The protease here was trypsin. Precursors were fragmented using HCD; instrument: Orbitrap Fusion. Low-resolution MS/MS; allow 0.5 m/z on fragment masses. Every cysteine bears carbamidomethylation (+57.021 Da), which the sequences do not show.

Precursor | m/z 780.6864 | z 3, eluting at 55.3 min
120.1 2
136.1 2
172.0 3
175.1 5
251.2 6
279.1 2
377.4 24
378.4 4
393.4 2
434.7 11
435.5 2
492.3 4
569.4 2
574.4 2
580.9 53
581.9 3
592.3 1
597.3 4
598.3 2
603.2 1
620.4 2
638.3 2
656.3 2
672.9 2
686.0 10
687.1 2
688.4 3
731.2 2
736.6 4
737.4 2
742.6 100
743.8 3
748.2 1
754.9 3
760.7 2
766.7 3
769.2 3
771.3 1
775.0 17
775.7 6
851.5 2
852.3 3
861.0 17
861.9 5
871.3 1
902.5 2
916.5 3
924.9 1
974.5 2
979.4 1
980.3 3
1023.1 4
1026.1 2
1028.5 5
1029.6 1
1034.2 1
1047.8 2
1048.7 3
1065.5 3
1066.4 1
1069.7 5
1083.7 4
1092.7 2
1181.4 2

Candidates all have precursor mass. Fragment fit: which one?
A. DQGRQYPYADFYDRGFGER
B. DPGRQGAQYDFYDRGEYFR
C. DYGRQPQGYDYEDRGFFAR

Final answer: C, DYGRQPQGYDYEDRGFFAR.

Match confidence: 0.99
Interpreted peaks:
ion	m/z
Y immonium	136.1
y(1)	175.1
a(2)	251.2
b(2)	279.1
y(6)²⁺	377.4
y(7)²⁺	434.7
b(4)	492.3
y(9)²⁺	580.9
y(5)	597.3
y(5) iso1	598.3
b(5)	620.4
y(18)³⁺	742.6
p-H2O³⁺	775.0
y(14)²⁺	861.0
b(8)	902.5
b(9)	1065.5
b(9) iso1	1066.4
b(18)²⁺	1083.7